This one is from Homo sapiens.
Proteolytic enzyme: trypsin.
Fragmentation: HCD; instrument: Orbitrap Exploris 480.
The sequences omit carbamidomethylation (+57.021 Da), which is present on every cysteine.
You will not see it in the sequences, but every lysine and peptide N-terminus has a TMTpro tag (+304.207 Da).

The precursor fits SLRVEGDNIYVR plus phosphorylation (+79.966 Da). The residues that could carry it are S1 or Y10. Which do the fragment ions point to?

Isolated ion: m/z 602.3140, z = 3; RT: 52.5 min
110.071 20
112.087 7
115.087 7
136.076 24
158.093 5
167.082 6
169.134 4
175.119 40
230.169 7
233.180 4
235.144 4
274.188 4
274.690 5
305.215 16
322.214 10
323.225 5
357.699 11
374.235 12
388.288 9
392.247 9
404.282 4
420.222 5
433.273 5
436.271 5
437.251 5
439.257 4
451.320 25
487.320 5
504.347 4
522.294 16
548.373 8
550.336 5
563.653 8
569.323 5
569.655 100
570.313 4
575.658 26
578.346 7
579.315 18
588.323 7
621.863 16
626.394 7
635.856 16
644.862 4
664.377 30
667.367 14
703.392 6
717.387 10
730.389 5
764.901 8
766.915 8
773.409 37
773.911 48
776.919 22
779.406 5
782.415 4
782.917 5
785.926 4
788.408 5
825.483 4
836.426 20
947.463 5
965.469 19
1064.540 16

Agreement with y5 at 664.377, y7 at 836.426 and y8 at 965.469 is found for S1 but not for Y10. The site is S1, and the peptide is written S(ph)LRVEGDNIYVR.

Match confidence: 99%
Interpreted peaks: immonium R-NH3 = 112.087; immonium Y = 136.076; y1-NH3 = 158.093; y1 = 175.119; y2 = 274.188; tag ion = 305.215; b3-H3PO4++ = 322.214; y3-NH3 = 420.222; b5-H3PO4++ = 436.271; y3 = 437.251; b2-H3PO4 = 487.320; b7-H3PO4++ = 522.294; y4 = 550.336; prec-H3PO4+++ = 569.655; b8-H3PO4++ = 579.315; b9-H3PO4++ = 635.856; y5 = 664.377; y11++ = 667.367; b10-H3PO4++ = 717.387; y6 = 779.406; y7 = 836.426; y8-H2O = 947.463; y8 = 965.469; y9 = 1064.540